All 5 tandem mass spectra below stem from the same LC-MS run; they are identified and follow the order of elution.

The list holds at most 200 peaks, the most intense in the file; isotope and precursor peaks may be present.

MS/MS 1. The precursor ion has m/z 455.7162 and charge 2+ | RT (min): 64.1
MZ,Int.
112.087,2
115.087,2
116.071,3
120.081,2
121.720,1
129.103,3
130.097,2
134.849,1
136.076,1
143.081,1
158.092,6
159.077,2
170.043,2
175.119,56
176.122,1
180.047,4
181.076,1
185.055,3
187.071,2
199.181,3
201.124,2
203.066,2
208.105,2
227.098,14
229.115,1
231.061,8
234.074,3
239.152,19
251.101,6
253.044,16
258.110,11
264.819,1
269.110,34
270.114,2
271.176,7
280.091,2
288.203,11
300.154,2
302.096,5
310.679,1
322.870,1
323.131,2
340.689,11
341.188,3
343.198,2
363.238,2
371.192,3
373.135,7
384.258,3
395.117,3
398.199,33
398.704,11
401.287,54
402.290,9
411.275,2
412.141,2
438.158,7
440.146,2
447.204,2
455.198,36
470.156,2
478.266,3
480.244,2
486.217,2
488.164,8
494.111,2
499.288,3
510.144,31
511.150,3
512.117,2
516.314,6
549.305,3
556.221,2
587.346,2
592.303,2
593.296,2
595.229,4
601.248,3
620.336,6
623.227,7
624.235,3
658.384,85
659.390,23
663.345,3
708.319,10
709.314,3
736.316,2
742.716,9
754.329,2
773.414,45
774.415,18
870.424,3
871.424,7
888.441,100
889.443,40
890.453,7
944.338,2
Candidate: DDAADLIR with a sodium ion in place of a proton (+21.982 Da); the site is not settled - high
Assigned peaks:
| m/z | ion |
|---|---|
| 175.119 | y_1 |
| 288.203 | y_2 |
| 401.287 | y_3 |
| 516.314 | y_4 |
| 587.346 | y_5 |
| 658.384 | y_6 |
| 773.414 | y_7 |
| 253.044 | b_2 |
| 395.117 | b_4 |
| 510.144 | b_5 |
| 623.227 | b_6 |
| 736.316 | b_7 |
| 158.092 | y_1-17 |
| 271.176 | y_2-17 |
| 384.258 | y_3-17 |
| 499.288 | y_4-17 |
| 708.319 | a_7 |
| 447.204 | p-17^2 |
| 115.087 | internal AA-28 |
| 143.081 | internal AA |
| 159.077 | internal DA-28 |
| 187.071 | internal DA |
| 258.110 | internal DAA |
| 300.154 | internal ADL |
| 371.192 | internal AADL |
| 373.135 | internal DAAD |
| 112.087 | immonium R-17 |
| 176.122 | y_1 isotope |
| 402.290 | y_3 isotope |
| 511.150 | b_5 isotope |
| 624.235 | b_6 isotope |
| 659.390 | y_6 isotope |
| 774.415 | y_7 isotope |

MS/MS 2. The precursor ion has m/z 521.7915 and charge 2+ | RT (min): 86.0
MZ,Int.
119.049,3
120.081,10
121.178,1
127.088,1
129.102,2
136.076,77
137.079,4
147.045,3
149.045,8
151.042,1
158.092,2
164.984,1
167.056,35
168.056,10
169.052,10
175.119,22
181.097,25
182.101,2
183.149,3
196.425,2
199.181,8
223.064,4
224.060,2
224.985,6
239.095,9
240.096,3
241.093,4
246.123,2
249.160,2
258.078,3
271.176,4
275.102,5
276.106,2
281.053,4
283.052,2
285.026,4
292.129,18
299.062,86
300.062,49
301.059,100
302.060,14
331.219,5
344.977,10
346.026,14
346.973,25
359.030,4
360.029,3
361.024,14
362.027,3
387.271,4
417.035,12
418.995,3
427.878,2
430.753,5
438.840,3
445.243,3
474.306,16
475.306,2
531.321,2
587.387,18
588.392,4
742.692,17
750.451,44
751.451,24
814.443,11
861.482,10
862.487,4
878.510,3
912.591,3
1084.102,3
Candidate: YQYLSVLR via the M+1 peak - very high
Mods: none
Chemical formula: C49H76N12O13
Bonds covered: 6 of 7
Order taken from the database: V6-L7
Assigned peaks:
| m/z | ion |
|---|---|
| 175.119 | y_1 |
| 387.271 | y_3 |
| 474.306 | y_4 |
| 587.387 | y_5 |
| 750.451 | y_6 |
| 878.510 | y_7 |
| 292.129 | b_2 |
| 158.092 | y_1-17 |
| 271.176 | y_2-17 |
| 861.482 | y_7-17 |
| 430.753 | y_7-18^2 |
| 275.102 | b_2-17 |
| 136.076 | immonium Y |
| 137.079 | immonium Y isotope |
| 276.106 | b_2-17 isotope |
| 475.306 | y_4 isotope |
| 588.392 | y_5 isotope |
| 751.451 | y_6 isotope |
| 862.487 | y_7-17 isotope |

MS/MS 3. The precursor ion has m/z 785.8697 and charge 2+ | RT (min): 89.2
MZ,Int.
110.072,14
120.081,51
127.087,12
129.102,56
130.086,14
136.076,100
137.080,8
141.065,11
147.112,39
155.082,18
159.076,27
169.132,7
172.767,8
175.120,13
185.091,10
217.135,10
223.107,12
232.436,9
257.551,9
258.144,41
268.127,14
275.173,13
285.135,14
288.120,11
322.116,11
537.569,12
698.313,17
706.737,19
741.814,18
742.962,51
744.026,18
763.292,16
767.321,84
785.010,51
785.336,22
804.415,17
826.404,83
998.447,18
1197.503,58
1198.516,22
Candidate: TGEATLGDPFADVQK, carrying a sodium ion in place of a proton (+21.982 Da) at an undetermined site - high
Assigned peaks:
| m/z | ion |
|---|---|
| 147.112 | y_1 |
| 275.173 | y_2 |
| 804.415 | y_7 |
| 998.447 | y_9 |
| 159.076 | b_2 |
| 288.120 | b_3 |
| 767.321 | b_8 |
| 1197.503 | b_12 |
| 129.102 | y_1-18 |
| 130.086 | y_1-17 |
| 258.144 | y_2-17 |
| 698.313 | y_13-17^2 |
| 141.065 | b_2-18 |
| 120.081 | immonium F |
| 1198.516 | b_12 isotope |

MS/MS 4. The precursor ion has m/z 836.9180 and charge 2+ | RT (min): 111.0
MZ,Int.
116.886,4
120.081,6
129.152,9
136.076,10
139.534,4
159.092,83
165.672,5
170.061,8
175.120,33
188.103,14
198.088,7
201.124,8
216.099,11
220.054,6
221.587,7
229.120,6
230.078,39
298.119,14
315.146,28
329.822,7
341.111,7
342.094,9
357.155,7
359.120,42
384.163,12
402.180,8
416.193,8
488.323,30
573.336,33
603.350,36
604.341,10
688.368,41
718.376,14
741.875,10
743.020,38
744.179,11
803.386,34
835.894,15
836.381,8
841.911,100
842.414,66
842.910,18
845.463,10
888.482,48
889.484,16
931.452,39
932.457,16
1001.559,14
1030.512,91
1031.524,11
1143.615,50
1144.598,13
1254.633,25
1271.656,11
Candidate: NTWQLVQDDVLGER - very high
Mods: none
Chemical formula: C72H113N21O25
Bonds covered: 9 of 13
Peptide ends: one end was not made by the enzyme
Order taken from the database: N1-T2, V10-E13
Assigned peaks:
| m/z | ion |
|---|---|
| 175.120 | y_1 |
| 573.336 | y_5 |
| 688.368 | y_6 |
| 803.386 | y_7 |
| 931.452 | y_8 |
| 1030.512 | y_9 |
| 1143.615 | y_10 |
| 1271.656 | y_11 |
| 216.099 | b_2 |
| 402.180 | b_3 |
| 1254.633 | y_11-17 |
| 198.088 | b_2-18 |
| 384.163 | b_3-18 |
| 188.103 | a_2 |
| 315.146 | internal WQ |
| 359.120 | internal QDD |
| 416.193 | internal TWQ |
| 159.092 | immonium W |
| 932.457 | y_8 isotope |
| 1031.524 | y_9 isotope |

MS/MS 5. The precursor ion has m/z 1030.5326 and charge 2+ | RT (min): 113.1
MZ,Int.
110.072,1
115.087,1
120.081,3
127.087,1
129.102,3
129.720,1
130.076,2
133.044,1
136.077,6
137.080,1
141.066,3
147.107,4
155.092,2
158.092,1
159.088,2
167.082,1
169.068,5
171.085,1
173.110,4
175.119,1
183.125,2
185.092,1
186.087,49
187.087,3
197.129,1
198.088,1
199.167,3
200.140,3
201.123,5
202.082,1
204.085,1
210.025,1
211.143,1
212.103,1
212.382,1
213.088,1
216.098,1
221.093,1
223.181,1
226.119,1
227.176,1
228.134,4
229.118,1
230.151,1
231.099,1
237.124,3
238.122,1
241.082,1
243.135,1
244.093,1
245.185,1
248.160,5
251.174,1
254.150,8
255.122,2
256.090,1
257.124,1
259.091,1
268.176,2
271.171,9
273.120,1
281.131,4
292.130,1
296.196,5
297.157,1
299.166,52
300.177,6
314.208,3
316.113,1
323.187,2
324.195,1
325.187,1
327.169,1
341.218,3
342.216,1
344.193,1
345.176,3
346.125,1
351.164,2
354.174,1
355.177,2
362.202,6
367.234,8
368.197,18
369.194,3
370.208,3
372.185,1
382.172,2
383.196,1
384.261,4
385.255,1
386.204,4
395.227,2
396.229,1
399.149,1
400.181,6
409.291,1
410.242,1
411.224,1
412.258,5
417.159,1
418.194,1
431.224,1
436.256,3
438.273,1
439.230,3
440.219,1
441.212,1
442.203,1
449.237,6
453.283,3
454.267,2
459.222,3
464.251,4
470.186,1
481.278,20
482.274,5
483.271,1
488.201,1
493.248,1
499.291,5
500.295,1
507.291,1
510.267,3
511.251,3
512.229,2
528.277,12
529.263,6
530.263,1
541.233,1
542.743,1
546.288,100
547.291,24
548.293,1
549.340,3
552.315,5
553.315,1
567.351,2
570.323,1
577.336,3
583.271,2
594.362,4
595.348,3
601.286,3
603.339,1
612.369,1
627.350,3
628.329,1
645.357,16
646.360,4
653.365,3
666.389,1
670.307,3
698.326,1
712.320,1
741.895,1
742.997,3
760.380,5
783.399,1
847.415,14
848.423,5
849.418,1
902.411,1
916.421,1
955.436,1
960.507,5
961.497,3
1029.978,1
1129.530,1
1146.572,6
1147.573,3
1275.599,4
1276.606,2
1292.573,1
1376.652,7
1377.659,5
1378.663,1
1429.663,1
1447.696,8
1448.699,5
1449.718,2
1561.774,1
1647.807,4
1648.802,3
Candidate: ANLLSIATEDALSDVPSNTK via the M+1 peak - very high
Mods: none
Chemical formula: C87H147N23O34
Bonds covered: 16 of 19
Order taken from the database: A1-N2, D10-A11, T19-K20
Assigned peaks:
| m/z | ion |
|---|---|
| 248.160 | y_2 |
| 362.202 | y_3 |
| 449.237 | y_4 |
| 546.288 | y_5 |
| 645.357 | y_6 |
| 760.380 | y_7 |
| 847.415 | y_8 |
| 960.507 | y_9 |
| 1146.572 | y_11 |
| 1275.599 | y_12 |
| 1376.652 | y_13 |
| 1447.696 | y_14 |
| 1647.807 | y_16 |
| 186.087 | b_2 |
| 299.166 | b_3 |
| 412.258 | b_4 |
| 499.291 | b_5 |
| 612.369 | b_6 |
| 129.102 | y_1-18 |
| 230.151 | y_2-18 |
| 344.193 | y_3-18 |
| 345.176 | y_3-17 |
| 431.224 | y_4-18 |
| 528.277 | y_5-18 |
| 529.263 | y_5-17 |
| 627.350 | y_6-18 |
| 628.329 | y_6-17 |
| 1129.530 | y_11-17 |
| 1429.663 | y_14-18 |
| 395.227 | b_4-17 |
| 481.278 | b_5-18 |
| 594.362 | b_6-18 |
| 595.348 | b_6-17 |
| 666.389 | b_7-17 |
| 158.092 | a_2 |
| 271.171 | a_3 |
| 384.261 | a_4 |
| 167.082 | internal PS-18 |
| 185.092 | internal PS |
| 197.129 | internal VP |
| 198.088 | internal NT-18 |
| 200.140 | internal NL-28 |
| 201.123 | internal LS |
| 202.082 | internal SN |
| 213.088 | internal TE-18 |
| 216.098 | internal NT |
| 227.176 | internal LL |
| 228.134 | internal NL |
| 231.099 | internal TE |
| 296.196 | internal LLS-18 |
| 314.208 | internal LLS |
| 316.113 | internal EDA |
| 341.218 | internal NLL |
| 346.125 | internal TED |
| 400.181 | internal PSNT |
| 417.159 | internal ATED |
| 396.229 | b_4-17 isotope |
| 500.295 | b_5 isotope |
| 530.263 | y_5-17 isotope |
| 547.291 | y_5 isotope |
| 548.293 | y_5 2nd isotope |
| 646.360 | y_6 isotope |
| 848.423 | y_8 isotope |
| 1147.573 | y_11 isotope |
| 1276.606 | y_12 isotope |
| 1377.659 | y_13 isotope |
| 1378.663 | y_13 2nd isotope |
| 1448.699 | y_14 isotope |
| 1648.802 | y_16 isotope |

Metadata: The sample originates from Cercospora armoraciae. The sample: material: hyphal exudate droplets; medium: potato dextrose agar; time: 20 days growth. Cleavage enzyme: trypsin. What were the spectra measured on? Orbitrap Fusion Lumos.